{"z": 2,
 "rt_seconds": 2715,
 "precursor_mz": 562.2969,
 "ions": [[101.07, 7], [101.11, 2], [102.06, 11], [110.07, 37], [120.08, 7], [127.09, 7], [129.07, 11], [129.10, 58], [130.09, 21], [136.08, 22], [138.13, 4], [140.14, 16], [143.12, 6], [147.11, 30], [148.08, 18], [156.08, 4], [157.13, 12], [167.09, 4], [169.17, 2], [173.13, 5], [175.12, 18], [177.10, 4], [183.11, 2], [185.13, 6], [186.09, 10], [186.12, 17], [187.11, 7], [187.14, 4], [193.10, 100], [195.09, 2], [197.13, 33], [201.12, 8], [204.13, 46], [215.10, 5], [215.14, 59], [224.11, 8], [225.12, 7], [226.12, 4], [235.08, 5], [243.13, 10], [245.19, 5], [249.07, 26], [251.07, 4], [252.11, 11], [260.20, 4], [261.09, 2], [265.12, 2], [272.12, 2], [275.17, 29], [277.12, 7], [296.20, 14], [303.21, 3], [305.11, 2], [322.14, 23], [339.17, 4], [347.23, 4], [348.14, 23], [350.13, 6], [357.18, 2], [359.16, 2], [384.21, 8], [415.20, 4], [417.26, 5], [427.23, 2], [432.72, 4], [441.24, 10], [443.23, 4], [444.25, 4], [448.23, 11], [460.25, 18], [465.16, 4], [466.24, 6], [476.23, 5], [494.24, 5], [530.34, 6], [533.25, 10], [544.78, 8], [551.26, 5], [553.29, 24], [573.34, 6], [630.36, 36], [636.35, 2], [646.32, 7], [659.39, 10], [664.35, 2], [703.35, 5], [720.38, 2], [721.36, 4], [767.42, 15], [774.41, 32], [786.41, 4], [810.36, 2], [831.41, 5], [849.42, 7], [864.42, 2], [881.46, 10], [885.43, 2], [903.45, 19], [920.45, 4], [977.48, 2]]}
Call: EINHGIGQAGK
Confidence in the match: almost certain
Not ruled out: none in contention
PTMs: none
Theoretical neutral mass: 1122.5782 Da
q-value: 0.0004
Neutral mass: 1122.579 Da
Peptide ends: one end was not made by the enzyme
Order not fixed by the main ion series: E1-I2
Fragment matches:
m/z 215.14: a2
m/z 129.10: y1-H2O
m/z 204.13: y2
m/z 110.07: Imm-H
m/z 630.36: y7
m/z 147.11: y1
m/z 275.17: y3
m/z 553.29: p-H2O++
m/z 130.09: y1-NH3
m/z 460.25: y5
m/z 186.12: y2-H2O
m/z 767.42: y8
m/z 102.06: a1
m/z 129.07: internal-AG
m/z 252.11: internal-NH
m/z 186.09: internal-GQ
m/z 243.13: b2
m/z 881.46: y9
m/z 441.24: y9++
m/z 533.25: b5-H2O
m/z 384.21: y8++
m/z 224.11: internal-NH-CO
m/z 646.32: b6-H2O
m/z 225.12: b2-H2O
m/z 849.42: b8
m/z 101.07: Imm-Q
m/z 187.11: y2-NH3
m/z 573.34: y6
m/z 466.24: a4
m/z 831.41: b8-H2O
m/z 551.26: b5
m/z 703.35: b7-H2O
m/z 494.24: b4
m/z 476.23: b4-H2O
m/z 432.72: y9-NH3++
m/z 920.45: b9
m/z 443.23: y5-NH3
m/z 721.36: b7
m/z 167.09: internal-HG-CO
m/z 339.17: b3-H2O
m/z 101.11: Imm-K
m/z 864.42: y9-NH3
m/z 195.09: internal-HG
m/z 664.35: b6
m/z 977.48: b10
m/z 357.18: b3
m/z 636.35: a6

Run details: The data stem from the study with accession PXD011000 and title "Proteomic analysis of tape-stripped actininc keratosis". This sample is of Homo sapiens origin. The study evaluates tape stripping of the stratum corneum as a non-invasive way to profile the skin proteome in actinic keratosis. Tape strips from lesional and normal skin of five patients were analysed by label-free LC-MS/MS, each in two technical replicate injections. Conditions of this sample: material: skin stratum corneum (tape strip); clinical group: actinic keratosis lesion. Protease used: trypsin. Instrument = Q Exactive; fragmentation = HCD.